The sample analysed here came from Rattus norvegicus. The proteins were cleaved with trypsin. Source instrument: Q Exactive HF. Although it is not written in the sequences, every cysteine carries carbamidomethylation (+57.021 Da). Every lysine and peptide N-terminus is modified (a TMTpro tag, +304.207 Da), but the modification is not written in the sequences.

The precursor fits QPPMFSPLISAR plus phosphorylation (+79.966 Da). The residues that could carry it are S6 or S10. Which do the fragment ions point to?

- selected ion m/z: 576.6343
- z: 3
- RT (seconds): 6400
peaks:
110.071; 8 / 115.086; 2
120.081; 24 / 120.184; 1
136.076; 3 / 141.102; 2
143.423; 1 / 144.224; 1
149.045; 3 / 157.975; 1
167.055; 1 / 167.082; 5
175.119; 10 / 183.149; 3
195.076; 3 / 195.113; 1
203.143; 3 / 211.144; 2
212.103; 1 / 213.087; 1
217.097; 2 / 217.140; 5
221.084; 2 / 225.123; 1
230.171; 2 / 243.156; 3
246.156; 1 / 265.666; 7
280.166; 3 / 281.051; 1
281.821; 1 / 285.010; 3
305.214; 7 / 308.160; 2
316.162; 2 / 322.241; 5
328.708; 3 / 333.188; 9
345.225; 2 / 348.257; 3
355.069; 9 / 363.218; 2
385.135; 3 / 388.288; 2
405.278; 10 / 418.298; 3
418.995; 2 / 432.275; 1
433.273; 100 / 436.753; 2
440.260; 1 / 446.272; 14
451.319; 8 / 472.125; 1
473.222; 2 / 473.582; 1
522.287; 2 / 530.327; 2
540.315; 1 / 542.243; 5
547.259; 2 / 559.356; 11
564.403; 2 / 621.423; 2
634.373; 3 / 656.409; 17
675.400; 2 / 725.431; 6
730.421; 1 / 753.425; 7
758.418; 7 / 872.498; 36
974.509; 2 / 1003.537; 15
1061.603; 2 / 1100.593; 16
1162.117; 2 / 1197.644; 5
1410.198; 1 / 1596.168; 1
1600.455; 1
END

S6 fits y4 at 446.272, y5 at 559.356 and y6 at 656.409; the alternative, S10, fails to. It is on S6, making the peptide QPPMFS[Phospho]PLISAR.

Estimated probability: 0.99
Ions assigned: 433.273: b1, 872.498: y8-H3PO4, 120.081: immonium F, 656.409: y6, 1100.593: y10-H3PO4, 1003.537: y9-H3PO4, 446.272: y4, 559.356: y5, 405.278: a1, 175.119: y1, 333.188: y3, 305.214: intact tag, 758.418: b4, 725.431: y7-H3PO4, 1197.644: y11-H3PO4, 328.708: y6(2+), 183.149: internal-PL-CO, 436.753: y8-H3PO4(2+), 530.327: b2, 316.162: y3-NH3, 211.144: internal-PL, 974.509: b6-H3PO4, 363.218: y7-H3PO4(2+), 473.222: internal-PPMF, 246.156: y2, 730.421: a4, 195.113: internal-PP